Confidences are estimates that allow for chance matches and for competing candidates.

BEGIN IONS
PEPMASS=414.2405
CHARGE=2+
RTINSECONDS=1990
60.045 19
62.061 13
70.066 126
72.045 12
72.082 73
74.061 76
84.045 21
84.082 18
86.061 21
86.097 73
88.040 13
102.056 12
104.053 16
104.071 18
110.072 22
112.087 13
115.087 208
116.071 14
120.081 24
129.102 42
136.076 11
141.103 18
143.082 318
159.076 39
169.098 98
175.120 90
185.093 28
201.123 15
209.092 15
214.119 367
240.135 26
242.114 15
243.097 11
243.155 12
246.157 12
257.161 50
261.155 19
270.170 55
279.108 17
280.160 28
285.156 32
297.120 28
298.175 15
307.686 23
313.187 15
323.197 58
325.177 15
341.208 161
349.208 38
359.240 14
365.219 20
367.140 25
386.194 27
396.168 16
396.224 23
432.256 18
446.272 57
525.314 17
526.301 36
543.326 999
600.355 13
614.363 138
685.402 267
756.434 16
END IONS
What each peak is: 175.120 -> y(1) +R | 246.157 -> y(2) +A | 359.240 -> y(3) +L | 446.272 -> y(4) +S | 543.326 -> y(5) +P | 614.363 -> y(6) +A | 307.686 -> y(6)(2+) | 685.402 -> y(7) +A | 756.434 -> y(8) +A | 143.082 -> b(2) +AA | 214.119 -> b(3) +A | 285.156 -> b(4) +A | 525.314 -> y(5)-H2O | 526.301 -> y(5)-NH3 | 115.087 -> a(2) | 257.161 -> a(4) | 141.103 -> int(AP-CO) | 169.098 -> int(AP) | 185.093 -> int(PS) | 201.123 -> int(SL) | 240.135 -> int(AAP) | 298.175 -> int(PSL) | 60.045 -> imm(S) | 70.066 -> imm(P) | 86.097 -> imm(L/I) | 112.087 -> imm(R-NH3)
Proposed peptide: AAAAPSLAR [near certain, 99%]
Modifications: none
Chemical formula: C35H62N12O11
Theoretical neutral mass: 826.4661 Da
Matched intensity: 74%
Backbone bonds with an ion: 8 of 8
Neutral mass: 826.466 Da
Residues the ladder does not order: none

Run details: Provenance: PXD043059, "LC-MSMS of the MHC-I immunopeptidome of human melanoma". The sample derives from Homo sapiens. Sample conditions: extract: MHC class I immunoprecipitated peptides. The peptides were analyzed without enzymatic digestion. The spectra were recorded on orbitrap.